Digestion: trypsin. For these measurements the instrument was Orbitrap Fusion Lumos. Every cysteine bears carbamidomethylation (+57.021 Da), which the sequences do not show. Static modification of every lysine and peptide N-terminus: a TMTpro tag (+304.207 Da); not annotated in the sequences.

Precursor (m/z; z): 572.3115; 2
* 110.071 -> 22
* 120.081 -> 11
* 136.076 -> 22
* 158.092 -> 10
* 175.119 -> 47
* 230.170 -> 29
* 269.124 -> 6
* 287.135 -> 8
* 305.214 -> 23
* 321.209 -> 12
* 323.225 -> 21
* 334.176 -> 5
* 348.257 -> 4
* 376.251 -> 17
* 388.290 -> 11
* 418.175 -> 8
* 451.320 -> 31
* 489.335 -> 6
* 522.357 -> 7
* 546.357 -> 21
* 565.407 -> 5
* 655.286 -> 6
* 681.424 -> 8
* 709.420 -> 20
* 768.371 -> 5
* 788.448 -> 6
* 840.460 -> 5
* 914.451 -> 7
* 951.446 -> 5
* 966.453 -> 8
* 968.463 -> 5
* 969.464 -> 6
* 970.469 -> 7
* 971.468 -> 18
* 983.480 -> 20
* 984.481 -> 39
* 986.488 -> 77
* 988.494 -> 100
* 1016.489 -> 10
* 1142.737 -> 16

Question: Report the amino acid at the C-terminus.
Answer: The residue is arginine (R).

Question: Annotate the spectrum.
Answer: y1 +R (175.12), y5 (655.29), y6 +L (768.37), b1 +A (376.25), b2 +L (489.34), b3 +G (546.36), b4 +Y (709.42), b5 +M (840.46), y1-17 (158.09), y2-17 (287.14), y3-17 (418.18), a1 (348.26), a4 (681.42), int. LGY (334.18), Y immonium (136.08), intact tag (305.21)

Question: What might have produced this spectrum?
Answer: ALGYMER (confident)

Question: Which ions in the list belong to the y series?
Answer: y1, y5 and y6.

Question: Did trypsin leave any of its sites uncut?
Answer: The peptide contains none.

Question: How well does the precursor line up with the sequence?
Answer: Calculation gives m/z 572.3112, hence an error of +0.5 ppm.